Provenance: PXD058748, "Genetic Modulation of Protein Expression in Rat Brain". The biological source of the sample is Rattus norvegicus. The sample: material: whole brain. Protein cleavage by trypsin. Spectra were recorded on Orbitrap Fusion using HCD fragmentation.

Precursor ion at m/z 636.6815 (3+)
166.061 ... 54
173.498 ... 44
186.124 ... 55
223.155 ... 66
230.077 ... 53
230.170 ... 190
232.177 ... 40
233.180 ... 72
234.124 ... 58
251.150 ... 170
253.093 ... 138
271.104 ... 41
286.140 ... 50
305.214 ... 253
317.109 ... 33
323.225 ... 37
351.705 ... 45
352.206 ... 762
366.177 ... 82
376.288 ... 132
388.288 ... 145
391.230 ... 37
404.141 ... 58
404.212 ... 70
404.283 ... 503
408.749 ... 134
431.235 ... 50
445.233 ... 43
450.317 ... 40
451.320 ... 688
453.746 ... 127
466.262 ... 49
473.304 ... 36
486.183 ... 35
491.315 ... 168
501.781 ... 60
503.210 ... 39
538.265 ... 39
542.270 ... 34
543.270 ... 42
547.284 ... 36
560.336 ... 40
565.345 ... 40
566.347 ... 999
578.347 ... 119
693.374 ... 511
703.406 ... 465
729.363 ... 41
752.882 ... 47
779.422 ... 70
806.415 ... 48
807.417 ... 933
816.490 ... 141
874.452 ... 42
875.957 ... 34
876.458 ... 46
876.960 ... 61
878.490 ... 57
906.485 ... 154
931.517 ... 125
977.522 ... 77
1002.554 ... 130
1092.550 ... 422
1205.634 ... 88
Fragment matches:
- y1, 451.320
- y2, 566.347
- y3, 703.406
- y3^2, 352.206
- y4, 816.490
- y4^2, 408.749
- y5, 931.517
- y5^2, 466.262
- y6, 1002.554
- y6^2, 501.781
- y11^2, 752.882
- b1, 404.283
- b2, 491.315
- b3, 578.347
- b4, 693.374
- b5, 807.417
- b6, 906.485
- b7, 977.522
- b8, 1092.550
- b9, 1205.634
- b11^2, 729.363
- b2-18, 473.304
- b3-18, 560.336
- a1, 376.288
- a5, 779.422
- a6, 878.490
- internal LH-28, 223.155
- internal DN, 230.077
- internal LH, 251.150
- internal HD, 253.093
- internal VAD, 286.140
- internal SDN, 317.109
- internal DLH, 366.177
- internal SSDN, 404.141
- tag ion, 305.214
Best hit: (tmtpro)-VSSDNVADLHDK(tmtpro)
Confidence: firm, 99%
Chemical formula: C69[13C]14H136N18[15N]4O28 | Error: -1.0 ppm | Cleavages seen: 11 of 11 | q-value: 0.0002 | Protein's organism: Rattus norvegicus | Precursor neutral mass: 1907.023 Da | Order taken from the database: none